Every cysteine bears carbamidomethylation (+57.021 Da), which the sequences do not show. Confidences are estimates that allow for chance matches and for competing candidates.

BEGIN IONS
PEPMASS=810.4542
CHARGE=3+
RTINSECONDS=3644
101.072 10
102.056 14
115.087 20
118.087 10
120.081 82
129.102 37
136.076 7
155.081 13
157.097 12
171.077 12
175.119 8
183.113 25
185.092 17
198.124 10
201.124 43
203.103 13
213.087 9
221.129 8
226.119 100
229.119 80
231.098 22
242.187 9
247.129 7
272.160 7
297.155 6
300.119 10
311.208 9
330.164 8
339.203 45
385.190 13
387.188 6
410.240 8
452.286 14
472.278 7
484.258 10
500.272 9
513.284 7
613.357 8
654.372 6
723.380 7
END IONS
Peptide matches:
#1 VETGILKPGMVVTFAPQILSTEV (confidence 0.65)
Fragment matches: 101.072 immonium Q; 102.056 immonium E; 118.087 y1+; 120.081 immonium F; 201.124 a2+; 229.119 b2+; 247.129 y2+; 272.160 TGI internal; 297.155 APQ internal; 330.164 b3+; 339.203 PQI internal; 385.190 PGMV internal; 387.188 b4+; 410.240 APQI internal; 452.286 PQIL internal; 472.278 a5+; 484.258 PGMVV internal; 500.272 b5+; 613.357 b6+; 654.372 b13-H2O++

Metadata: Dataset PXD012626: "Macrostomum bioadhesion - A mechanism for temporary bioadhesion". Species of origin: Macrostomum lignano. The sample: strain: DV1. Enzyme: trypsin. Mass spectrometer: Q Exactive. Fragmentation method: HCD.